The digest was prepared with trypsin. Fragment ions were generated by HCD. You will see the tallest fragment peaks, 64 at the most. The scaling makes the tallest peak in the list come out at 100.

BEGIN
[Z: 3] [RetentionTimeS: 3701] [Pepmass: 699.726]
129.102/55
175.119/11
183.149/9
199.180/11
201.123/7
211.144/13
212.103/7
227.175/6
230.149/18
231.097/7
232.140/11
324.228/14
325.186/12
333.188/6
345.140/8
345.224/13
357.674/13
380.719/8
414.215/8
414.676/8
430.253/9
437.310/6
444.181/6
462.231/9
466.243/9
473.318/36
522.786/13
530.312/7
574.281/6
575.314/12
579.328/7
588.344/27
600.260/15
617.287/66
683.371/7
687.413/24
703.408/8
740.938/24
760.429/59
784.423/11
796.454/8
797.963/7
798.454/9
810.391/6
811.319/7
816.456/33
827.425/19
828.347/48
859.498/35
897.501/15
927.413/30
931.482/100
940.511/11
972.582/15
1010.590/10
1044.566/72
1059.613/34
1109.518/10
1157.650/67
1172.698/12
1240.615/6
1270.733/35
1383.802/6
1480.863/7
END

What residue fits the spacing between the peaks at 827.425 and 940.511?
A difference of 113.086 is observed; it matches leucine or isoleucine (L/I), residue mass 113.084.

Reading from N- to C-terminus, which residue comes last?
That is arginine (R).

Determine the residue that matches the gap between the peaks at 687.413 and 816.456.
It works out to 129.043, which fits glutamate (E) (residue mass 129.043).

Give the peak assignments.
y1 +R 175.119 | y2 +G 232.140 | y3 +I 345.224 | y4 +K 473.318 | y5 +D 588.344 | y6 +V 687.413 | y7 +E 816.456 | y8 +D 931.482 | y8++ 466.243 | y9 +I 1044.566 | y9++ 522.786 | y10 +L 1157.650 | y10++ 579.328 | y11 +I 1270.733 | y13 +PL 1480.863 | y13++ 740.938 | y14++ +N 797.963 | b5 617.287 | b6++ +P 357.674 | b7 +L 827.425 | b7++ 414.215 | b8 +I 940.511 | b5-NH3 600.260 | b7-NH3 810.391 | int. PL-CO 183.149 | int. LI-CO 199.180 | int. PL 211.144 | int. NP 212.103 | int. LI 227.175 | int. KT 230.149 | int. TE 231.097 | int. PLI 324.228 | int. NPL 325.186 | int. TEN 345.140 | int. PLIL 437.310

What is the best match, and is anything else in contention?
[+43.0058]-TKTENPLILIDEVDKIGR
Posterior probability: 0.99

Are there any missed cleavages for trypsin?
Yes, 2: after K2 and K15.

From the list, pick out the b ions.
b5, b6, b7 and b8.

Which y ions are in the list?
y1, y2, y3, y4, y5, y6, y7, y8, y9, y10, y11, y13 and y14.